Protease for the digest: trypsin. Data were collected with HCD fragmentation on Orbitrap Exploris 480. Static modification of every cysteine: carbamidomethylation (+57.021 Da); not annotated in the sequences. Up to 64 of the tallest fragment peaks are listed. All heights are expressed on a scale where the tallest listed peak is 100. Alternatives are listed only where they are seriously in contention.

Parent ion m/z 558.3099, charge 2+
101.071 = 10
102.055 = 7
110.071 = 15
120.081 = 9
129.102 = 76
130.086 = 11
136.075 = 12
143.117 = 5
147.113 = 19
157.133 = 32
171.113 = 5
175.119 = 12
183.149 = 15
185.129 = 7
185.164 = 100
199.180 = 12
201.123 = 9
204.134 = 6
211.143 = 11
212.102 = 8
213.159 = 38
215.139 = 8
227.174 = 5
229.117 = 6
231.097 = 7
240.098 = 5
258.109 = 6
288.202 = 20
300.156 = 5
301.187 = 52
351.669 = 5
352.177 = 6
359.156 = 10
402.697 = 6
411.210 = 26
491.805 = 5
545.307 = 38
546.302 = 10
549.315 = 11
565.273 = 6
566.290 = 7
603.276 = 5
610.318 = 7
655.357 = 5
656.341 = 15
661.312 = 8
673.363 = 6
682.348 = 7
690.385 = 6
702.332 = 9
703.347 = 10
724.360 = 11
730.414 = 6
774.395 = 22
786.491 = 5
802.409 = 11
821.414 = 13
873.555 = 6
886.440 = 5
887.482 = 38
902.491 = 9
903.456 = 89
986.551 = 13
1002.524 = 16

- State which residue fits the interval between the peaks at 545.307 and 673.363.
  Subtraction gives 128.056, which matches the residue mass of glutamine (Q) (128.059).

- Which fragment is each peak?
  Q immonium (101.071); E immonium (102.055); F immonium (120.081); y1-H2O (129.102); y1-NH3 (130.086); y1 (147.113); a2 (185.164); internal VT (201.123); y2 (204.134); b2 (213.159); internal TE (231.097); internal EQ-H2O (240.098); internal EQ (258.109); y3 (301.187); internal TEQ (359.156); y5 (545.307); y6-NH3 (656.341); y6 (673.363); y7 (802.409); y8 (903.456); y9 (1002.524)

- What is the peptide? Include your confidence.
  IVTEQPFPGK
Match confidence: confident, 99%
Probably co-isolated: KVILDEIER/2 at m/z 557.83, with y1 (175.119); y5 (661.312); y6 (774.395); y7 (887.482); y8 (986.551)